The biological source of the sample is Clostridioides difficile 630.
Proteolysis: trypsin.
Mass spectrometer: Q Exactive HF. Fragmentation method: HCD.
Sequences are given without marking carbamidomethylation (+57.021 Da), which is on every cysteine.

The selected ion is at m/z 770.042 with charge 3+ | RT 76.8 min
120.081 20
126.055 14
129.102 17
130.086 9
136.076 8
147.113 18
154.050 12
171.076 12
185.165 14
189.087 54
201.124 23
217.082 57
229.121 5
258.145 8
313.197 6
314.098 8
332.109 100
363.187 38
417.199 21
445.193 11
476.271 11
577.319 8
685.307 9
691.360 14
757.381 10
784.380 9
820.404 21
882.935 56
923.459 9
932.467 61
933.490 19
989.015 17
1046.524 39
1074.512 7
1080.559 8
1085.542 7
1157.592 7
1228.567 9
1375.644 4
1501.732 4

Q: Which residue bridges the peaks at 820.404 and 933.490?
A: The two peaks differ by 113.086; this matches leucine or isoleucine (L/I), residue mass 113.084.

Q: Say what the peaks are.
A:
y(1)	147.113
y(3)	363.187
y(4)	476.271
y(5)	577.319
y(6)	691.360
y(7)	820.404
y(8)	933.490
y(9)	1080.559
y(15)^2	882.935
y(16)^2	932.467
y(17)^2	989.015
y(18)^2	1046.524
b(2)	217.082
b(3)	332.109
b(4)	445.193
b(7)	757.381
b(11)	1228.567
b(12)	1375.644
y(1)-18	129.102
y(1)-17	130.086
y(2)-18	258.145
y(16)-18^2	923.459
b(3)-18	314.098
a(2)	189.087
a(4)	417.199
int IS	201.124
int VGR	313.197
imm(F)	120.081

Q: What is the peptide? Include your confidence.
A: SEDIVGRPMNEFLENTISEK [99%]

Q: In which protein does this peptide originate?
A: Transcriptional regulator, sigma-54-dependent (prdR, Q17ZY8), residues 174 to 193.

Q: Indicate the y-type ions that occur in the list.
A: y1, y3, y4, y5, y6, y7, y8, y9, y15, y16, y17 and y18.